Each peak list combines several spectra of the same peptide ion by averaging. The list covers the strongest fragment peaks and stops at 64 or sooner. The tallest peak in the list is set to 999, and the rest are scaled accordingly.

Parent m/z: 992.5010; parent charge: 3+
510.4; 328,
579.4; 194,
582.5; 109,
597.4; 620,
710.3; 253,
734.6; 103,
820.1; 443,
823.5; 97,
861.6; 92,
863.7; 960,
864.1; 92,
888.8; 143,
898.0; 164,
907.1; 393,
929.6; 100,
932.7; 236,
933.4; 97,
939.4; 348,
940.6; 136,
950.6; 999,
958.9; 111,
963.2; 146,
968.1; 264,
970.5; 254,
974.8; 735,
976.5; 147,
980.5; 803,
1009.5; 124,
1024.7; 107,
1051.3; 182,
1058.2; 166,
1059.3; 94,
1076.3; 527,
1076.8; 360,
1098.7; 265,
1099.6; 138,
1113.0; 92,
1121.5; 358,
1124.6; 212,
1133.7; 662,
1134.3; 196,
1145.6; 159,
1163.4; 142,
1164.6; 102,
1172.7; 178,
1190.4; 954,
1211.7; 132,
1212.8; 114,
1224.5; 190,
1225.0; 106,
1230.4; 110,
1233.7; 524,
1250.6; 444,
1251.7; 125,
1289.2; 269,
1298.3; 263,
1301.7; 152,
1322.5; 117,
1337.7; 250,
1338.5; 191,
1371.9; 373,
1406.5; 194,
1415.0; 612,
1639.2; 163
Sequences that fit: {"IIESGSFTQLSSSPDSQLFQLLSEFSK": "90%"}
Matched peaks:
510.4,y4
579.4,y5-H2O
597.4,y5
710.3,y6
734.6,b7
820.1,y14^2
823.5,y7
863.7,y15^2
907.1,y16^2
939.4,b18^2
950.6,y17^2
1076.8,b10 or b20^2
1098.7,y9
1099.6,y9 13C
1121.5,y20^2
1124.6,b21-H2O^2
1133.7,b21^2
1145.6,b11-H2O
1190.4,b22^2
1211.7,y10
1212.8,y10 13C
1233.7,b23^2
1250.6,b12
1251.7,b12 13C
1289.2,b24-H2O^2
1298.3,b24^2
1337.7,b13
1338.5,b13 13C
1371.9,b25^2
1406.5,b26-H2O^2
1415.0,b26^2

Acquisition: Species sampled: Schizosaccharomyces pombe. How were the ions fragmented? By CID. The fragment scans are low resolution (about ±0.5 m/z).